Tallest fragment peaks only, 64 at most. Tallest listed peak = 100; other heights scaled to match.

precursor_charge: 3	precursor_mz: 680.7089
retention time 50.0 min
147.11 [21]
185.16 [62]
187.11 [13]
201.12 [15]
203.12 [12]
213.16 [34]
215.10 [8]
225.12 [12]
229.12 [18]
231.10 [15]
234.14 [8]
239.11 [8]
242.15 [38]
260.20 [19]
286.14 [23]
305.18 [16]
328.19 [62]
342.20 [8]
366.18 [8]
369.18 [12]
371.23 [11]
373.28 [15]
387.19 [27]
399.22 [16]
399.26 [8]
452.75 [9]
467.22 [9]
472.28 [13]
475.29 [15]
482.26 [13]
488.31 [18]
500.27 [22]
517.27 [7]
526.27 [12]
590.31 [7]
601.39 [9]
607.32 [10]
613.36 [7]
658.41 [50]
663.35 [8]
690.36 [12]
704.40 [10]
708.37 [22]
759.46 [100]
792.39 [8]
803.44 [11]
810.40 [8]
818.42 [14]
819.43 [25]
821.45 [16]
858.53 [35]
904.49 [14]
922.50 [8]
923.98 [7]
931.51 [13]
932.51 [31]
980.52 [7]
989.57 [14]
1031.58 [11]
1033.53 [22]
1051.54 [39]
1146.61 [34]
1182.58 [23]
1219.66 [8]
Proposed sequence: IQVEHTITEMVTGIDLIK
Estimated probability: 99%
Alternatives: none
Formula: C90H154N22O29S | Monoisotopic mass: 2039.0973 Da | Precursor error: +3.7 ppm | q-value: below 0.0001 | Measured neutral mass: 2039.105 Da | Order taken from the database: I1-Q2, V3-H5
Fragment ions:
147.11  y1+
201.12  VT internal
225.12  b2-NH3+
229.12  VE internal
231.10  TE internal
239.11  HT internal
242.15  b2+
260.20  y2+
286.14  GID internal
342.20  IDL internal
366.18  VEH internal
371.23  y7-H2O++
373.28  y3+
387.19  TGID internal
399.22  GIDL internal
452.75  b8-H2O++
467.22  VEHT internal
488.31  y4+
517.27  b9-H2O++
526.27  b9++
601.39  y5+
607.32  b5+
658.41  y6+
690.36  b6-H2O+
708.37  b6+
759.46  y7+
803.44  b7-H2O+
821.45  b7+
858.53  y8+
904.49  b8-H2O+
922.50  b8+
989.57  y9+
1033.53  b9-H2O+
1051.54  b9+
1182.58  b10+
1219.66  y11+
Probably co-isolated: VLDVLDLDGIASK, 2+, precursor 679.38. Ions: b2+ 213.16, y2+ 234.14, y3+ 305.18, b3+ 328.19, y5+ 475.29, y6+ 590.31, y8+ 818.42, y9+ 931.51

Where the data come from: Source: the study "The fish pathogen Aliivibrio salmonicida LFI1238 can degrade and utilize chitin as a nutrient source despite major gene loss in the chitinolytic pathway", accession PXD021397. Sample species: Aliivibrio salmonicida LFI1238. Experimental condition: strain: LFI1238; medium: minimal medium with 1% beta-chitin as sole carbon source; time: mid-exponential phase. Proteins were cut into peptides with trypsin. Spectra were acquired by HCD fragmentation; the instrument was Q Exactive.